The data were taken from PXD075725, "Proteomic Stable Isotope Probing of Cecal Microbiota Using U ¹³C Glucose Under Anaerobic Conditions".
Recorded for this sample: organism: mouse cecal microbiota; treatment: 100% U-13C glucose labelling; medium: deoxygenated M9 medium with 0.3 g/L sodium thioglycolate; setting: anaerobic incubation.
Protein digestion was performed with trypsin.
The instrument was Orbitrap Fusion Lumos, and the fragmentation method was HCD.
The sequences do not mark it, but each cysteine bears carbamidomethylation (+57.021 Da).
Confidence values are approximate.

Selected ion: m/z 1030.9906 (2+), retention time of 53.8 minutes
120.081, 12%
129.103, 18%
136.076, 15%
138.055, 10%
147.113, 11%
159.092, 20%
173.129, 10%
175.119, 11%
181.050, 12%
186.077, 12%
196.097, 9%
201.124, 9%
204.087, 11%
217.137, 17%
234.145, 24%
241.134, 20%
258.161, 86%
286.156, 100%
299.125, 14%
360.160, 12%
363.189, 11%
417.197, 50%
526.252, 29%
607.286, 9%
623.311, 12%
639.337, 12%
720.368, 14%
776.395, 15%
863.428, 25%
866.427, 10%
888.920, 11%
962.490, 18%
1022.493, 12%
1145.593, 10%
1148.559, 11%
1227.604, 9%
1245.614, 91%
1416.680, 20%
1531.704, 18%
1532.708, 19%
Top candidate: WVMIDGNPGEVSHIYESK - near certain, 99%
Chemical formula: C92H137N23O29S; Error: -0.3 ppm; Backbone bonds with an ion: 14 of 17; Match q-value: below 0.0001; Neutral mass: 2059.967 Da
What each peak is:
- 286.156: b2
- 1245.614: y11
- 258.161: a2
- 417.197: b3
- 526.252: y4
- 863.428: y7
- 234.145: y2
- 159.092: immonium W
- 1416.680: y13
- 1532.708: y14 M+1
- 129.103: y1-H2O
- 962.490: y8
- 1531.704: y14
- 136.076: immonium Y
- 776.395: y6
- 639.337: y5
- 623.311: y11++
- 360.160: internal-MID
- 1148.559: y10
- 147.113: y1
- 363.189: y3
- 607.286: internal-PGEVSH
- 1227.604: y11-H2O